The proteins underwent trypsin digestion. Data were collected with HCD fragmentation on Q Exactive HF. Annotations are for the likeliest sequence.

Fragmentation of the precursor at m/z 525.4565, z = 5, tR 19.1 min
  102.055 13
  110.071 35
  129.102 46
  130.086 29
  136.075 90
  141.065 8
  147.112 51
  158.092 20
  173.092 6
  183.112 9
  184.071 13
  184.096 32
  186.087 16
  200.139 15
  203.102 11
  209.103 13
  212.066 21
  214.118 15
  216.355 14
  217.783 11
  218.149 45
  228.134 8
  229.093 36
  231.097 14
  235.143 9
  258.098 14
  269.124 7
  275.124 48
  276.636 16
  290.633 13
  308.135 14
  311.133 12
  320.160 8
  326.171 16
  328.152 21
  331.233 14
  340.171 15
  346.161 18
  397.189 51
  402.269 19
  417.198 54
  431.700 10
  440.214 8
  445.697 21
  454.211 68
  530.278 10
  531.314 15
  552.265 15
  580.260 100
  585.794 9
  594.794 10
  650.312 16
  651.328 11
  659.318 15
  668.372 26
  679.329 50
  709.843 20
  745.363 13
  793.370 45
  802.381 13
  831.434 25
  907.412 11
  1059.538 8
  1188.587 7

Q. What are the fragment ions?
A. 147.112 (y1 +K), 218.149 (y2 +A), 331.233 (y3 +L), 402.269 (y4 +A), 531.314 (y5 +E), 668.372 (y6 +H), 831.434 (y7 +Y), 1059.538 (y8 +K(succ)), 530.278 (y8^2), 1188.587 (y9 +E), 594.794 (y9^2), 659.318 (y10^2 +E), 709.843 (y11^2 +T), 745.363 (y12^2 +A), 802.381 (y13^2 +N), 275.124 (b2 +HH), 346.161 (b3 +A), 417.198 (b4 +A), 209.103 (b4^2), 580.260 (b5 +Y), 290.633 (b5^2), 679.329 (b6 +V), 340.171 (b6^2), 793.370 (b7 +N), 397.189 (b7^2), 907.412 (b8 +N), 454.211 (b8^2), 129.102 (y1-H2O), 130.086 (y1-NH3), 200.139 (y2-H2O), 585.794 (y9-H2O^2), 650.312 (y10-H2O^2), 328.152 (b3-H2O), 445.697 (b8-NH3^2), 552.265 (a5), 158.092 (int NA-CO), 173.092 (int AT), 186.087 (int NA), 203.102 (int TE-CO), 214.118 (int VN), 228.134 (int NL), 229.093 (int NN), 231.097 (int TE), 102.055 (imm. E), 110.071 (imm. H), 136.075 (imm. Y)

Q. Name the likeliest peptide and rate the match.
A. HHAAYVNNLNATEEK(succ)YHEALAK - 99%

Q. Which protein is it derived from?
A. Superoxide dismutase [Mn], mitochondrial (Sod2, P09671), residues 54 to 75.